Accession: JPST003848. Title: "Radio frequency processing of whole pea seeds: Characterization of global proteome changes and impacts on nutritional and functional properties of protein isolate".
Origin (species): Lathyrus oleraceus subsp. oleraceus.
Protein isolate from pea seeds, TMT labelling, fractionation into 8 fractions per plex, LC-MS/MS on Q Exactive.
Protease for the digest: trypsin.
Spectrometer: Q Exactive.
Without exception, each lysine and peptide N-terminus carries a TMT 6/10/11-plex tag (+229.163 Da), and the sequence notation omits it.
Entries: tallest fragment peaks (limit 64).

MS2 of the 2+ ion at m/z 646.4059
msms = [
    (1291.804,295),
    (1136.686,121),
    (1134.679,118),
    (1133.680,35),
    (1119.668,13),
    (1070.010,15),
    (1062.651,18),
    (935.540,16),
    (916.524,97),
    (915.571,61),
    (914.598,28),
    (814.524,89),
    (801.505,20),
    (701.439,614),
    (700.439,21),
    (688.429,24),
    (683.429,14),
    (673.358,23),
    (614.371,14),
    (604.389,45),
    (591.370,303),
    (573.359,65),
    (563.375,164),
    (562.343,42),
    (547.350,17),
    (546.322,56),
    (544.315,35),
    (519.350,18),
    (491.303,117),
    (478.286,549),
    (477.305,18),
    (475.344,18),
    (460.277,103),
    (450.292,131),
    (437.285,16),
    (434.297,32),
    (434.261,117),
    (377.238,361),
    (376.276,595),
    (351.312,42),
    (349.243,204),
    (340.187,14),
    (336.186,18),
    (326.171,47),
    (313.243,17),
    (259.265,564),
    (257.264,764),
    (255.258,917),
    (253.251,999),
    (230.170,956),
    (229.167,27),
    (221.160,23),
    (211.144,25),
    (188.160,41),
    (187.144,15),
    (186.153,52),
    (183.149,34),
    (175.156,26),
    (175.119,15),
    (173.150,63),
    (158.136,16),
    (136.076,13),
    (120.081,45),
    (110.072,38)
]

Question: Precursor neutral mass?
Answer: Subtract 1.00728 from the m/z and multiply the result by 2: 1290.797 Da.

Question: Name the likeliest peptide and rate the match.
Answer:
#1 FTLPLDK (confidence 99%)

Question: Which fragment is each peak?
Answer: y_1 +K (376.276), y_2 +D (491.303), y_3 +L (604.389), y_4 +P (701.439), y_5 +L (814.524), y_6 +T (915.571), b_1 +F (377.238), b_2 +T (478.286), b_3 +L (591.370), b_4 +P (688.429), b_5 +L (801.505), y_4-H2O (683.429), b_2-H2O (460.277), b_3-H2O (573.359), a_1 (349.243), a_2 (450.292), a_3 (563.375), precursor (1291.804), internal PLD (326.171), Imm-F (120.081), tag ion (230.170)

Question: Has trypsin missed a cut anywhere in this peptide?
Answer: None.

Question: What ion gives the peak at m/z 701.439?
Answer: The peak at m/z 701.439 comes from y_4, that is, the last 4 residues (PLDK), charge 1+.

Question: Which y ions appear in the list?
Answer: y1, y2, y3, y4, y5 and y6.